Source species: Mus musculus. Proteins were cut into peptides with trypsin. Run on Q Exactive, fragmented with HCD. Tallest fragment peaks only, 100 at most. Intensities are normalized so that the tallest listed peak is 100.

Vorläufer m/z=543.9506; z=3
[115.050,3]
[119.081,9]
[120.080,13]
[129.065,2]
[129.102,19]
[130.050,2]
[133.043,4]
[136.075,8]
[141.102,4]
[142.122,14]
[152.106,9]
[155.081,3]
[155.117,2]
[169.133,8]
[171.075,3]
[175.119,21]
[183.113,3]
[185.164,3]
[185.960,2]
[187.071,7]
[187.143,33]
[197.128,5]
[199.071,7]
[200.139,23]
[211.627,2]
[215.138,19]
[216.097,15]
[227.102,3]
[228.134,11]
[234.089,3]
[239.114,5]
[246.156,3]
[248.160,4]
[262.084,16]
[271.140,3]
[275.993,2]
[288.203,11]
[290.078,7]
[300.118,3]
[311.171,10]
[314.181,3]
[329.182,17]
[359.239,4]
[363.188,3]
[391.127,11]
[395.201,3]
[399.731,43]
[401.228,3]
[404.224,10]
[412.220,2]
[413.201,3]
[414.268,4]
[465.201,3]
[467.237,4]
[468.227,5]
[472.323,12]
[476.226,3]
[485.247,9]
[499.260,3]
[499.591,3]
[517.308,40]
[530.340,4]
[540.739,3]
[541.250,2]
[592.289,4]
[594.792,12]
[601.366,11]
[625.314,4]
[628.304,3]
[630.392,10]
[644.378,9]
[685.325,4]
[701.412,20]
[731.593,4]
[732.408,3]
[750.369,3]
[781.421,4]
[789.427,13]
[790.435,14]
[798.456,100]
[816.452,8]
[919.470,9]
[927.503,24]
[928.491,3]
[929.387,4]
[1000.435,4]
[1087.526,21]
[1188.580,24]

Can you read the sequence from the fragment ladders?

Neutral mass 1628.830 Da (precursor m/z 543.9506, 3+).

The y ions, taken from the C-terminus, build up from water plus a proton (19.018):
y1 175.119: +156.101 = R
y2 288.203: +113.084 = L/I
y? 530.340: +242.137 = maybe E + L/I, or K + N; order not shown
y? 644.378: +114.038 = N
y? 701.412: +57.034 = G
y? 798.456: +97.044 = P
y? 927.503: +129.047 = E
y? 1087.526: +160.023 = C(+57.02)
y? 1188.580: +101.054 = T
Subtract the last y ion from the whole peptide (MH+): 441.26 = an unresolved gap

Beginning at a proton (1.007), read the b ions from the N-terminus:
b2 215.138: +214.131 = maybe L/I + T; order not shown
b3 329.182: +114.044 = N

The complement of y 1188.580 lies 113.08 from b 329.182: L/I

Partial sequence: [214.131]NLTC(cam)EPGN[242.137]LR. Mass does not tell L from I, so L stands for either.

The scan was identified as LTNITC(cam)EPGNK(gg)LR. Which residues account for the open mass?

214.131 Da is LT, whose residues add up to 214.132.
242.137 Da is K(gg), whose residues add up to 242.138.
Calculated mass 1628.830 Da; observed 1628.830 Da.

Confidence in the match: 99%
Ion assignments: {"immonium C(cam)": 133.04, "internal PG": 155.08, "y1": 175.12, "a2": 187.14, "b2-H2O": 197.13, "internal NI-CO": 200.14, "b2": 215.14, "internal TN": 216.10, "internal EP": 227.10, "internal NI": 228.13, "internal TC(cam)-CO": 234.09, "internal TC(cam)": 262.08, "y2": 288.20, "internal C(cam)E": 290.08, "b3-H2O": 311.17, "y4-NH3++": 314.18, "b3": 329.18, "internal TC(cam)E": 391.13, "y6++": 399.73, "y3": 530.34, "y9++": 594.79, "y4": 644.38, "b6-H2O": 685.33, "y5": 701.41, "y12-NH3++": 750.37, "y6-NH3": 781.42, "y6": 798.46, "y7": 927.50, "y8": 1087.53, "y9": 1188.58}